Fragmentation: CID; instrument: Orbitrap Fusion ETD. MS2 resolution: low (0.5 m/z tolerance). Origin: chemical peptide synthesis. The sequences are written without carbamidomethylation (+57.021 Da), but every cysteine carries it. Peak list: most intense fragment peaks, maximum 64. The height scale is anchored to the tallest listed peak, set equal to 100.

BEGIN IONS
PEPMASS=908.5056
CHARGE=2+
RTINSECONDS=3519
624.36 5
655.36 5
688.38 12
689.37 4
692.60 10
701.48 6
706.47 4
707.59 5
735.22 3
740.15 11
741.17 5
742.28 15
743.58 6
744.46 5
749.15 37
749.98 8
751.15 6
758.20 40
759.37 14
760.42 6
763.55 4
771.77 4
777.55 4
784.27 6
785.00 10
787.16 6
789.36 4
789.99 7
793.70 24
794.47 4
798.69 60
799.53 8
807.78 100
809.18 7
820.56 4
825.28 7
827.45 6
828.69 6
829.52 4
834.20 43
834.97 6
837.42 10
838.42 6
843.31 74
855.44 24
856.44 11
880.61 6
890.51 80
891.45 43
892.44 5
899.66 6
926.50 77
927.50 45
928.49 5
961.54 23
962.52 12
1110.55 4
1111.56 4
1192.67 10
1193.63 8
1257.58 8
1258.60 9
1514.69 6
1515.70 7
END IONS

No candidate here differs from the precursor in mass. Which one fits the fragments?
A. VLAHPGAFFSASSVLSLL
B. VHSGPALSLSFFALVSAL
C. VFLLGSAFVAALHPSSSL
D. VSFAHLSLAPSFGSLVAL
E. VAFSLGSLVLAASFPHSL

D fits best. Looking at matched b and y ions, we get 3 for A, 4 for B, 5 for C, 15 for D and 6 for E.

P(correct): 99%
Labelled peaks:
  655.36 b6
  688.38 y7-H2O
  742.28 b7 or y15++
  758.20 b15++
  807.78 b16++
  827.45 a8
  837.42 b8-H2O
  855.44 b8
  856.44 b8 isotope
  890.51 y9
  891.45 y9 isotope
  899.66 precursor-H2O++
  926.50 b9
  927.50 b9 isotope
  961.54 y10
  962.52 y10 isotope
  1110.55 b11
  1257.58 b12
  1514.69 b15
  1515.70 b15 isotope